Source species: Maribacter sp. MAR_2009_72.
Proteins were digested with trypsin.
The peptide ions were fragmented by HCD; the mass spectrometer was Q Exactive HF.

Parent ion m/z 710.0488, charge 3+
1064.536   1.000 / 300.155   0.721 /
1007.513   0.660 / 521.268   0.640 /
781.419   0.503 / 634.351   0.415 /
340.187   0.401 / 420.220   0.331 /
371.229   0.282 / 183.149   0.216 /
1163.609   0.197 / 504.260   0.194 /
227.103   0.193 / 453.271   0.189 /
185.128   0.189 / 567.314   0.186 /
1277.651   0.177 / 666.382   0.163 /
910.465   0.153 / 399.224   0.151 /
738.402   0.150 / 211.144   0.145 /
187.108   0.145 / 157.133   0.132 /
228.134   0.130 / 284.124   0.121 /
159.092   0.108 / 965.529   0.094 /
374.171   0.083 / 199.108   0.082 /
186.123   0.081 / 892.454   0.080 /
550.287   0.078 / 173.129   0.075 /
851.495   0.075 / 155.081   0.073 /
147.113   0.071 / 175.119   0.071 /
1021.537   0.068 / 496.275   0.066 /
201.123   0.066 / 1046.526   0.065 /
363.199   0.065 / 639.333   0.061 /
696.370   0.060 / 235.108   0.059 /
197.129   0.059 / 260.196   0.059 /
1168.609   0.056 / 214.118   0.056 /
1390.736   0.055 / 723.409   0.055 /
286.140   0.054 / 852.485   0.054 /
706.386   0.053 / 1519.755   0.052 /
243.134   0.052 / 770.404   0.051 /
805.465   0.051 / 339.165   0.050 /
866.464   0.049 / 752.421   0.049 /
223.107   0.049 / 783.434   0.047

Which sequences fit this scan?
IADVPIEINVGPEFLTGSTR
Estimated probability: 99%
Not ruled out: -

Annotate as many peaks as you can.
175.119	y1+
363.199	y3+
420.220	y4+
521.268	y5+
634.351	y6+
781.419	y7+
910.465	y8+
1007.513	y9+
504.260	y9++
1064.536	y10+
1163.609	y11+
1277.651	y12+
639.333	y12++
1390.736	y13+
185.128	b2+
300.155	b3+
399.224	b4+
496.275	b5+
738.402	b7+
851.495	b8+
965.529	b9+
892.454	y8-H2O+
1046.526	y10-H2O+
157.133	a2+
371.229	a4+
155.081	int(GP)
183.149	int(PI-CO)
186.123	int(NV-CO)
197.129	int(VP)
199.108	int(PE-CO)
211.144	int(PI)
214.118	int(NV)
227.103	int(PE)
228.134	int(IN)
243.134	int(IE)
284.124	int(GPE)
286.140	int(ADV)
340.187	int(PIE)
374.171	int(PEF)
453.271	int(PIEI)
567.314	int(PIEIN)
666.382	int(PIEINV)

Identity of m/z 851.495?
The peak at m/z 851.495 is b8+: the first 8 residues (IADVPIEI), charge 1+.

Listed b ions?
b2, b3, b4, b5, b7, b8 and b9.

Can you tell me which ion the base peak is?
m/z 1064.536 represents y10+, namely the last 10 residues (GPEFLTGSTR), charge 1+.

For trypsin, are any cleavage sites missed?
None were missed.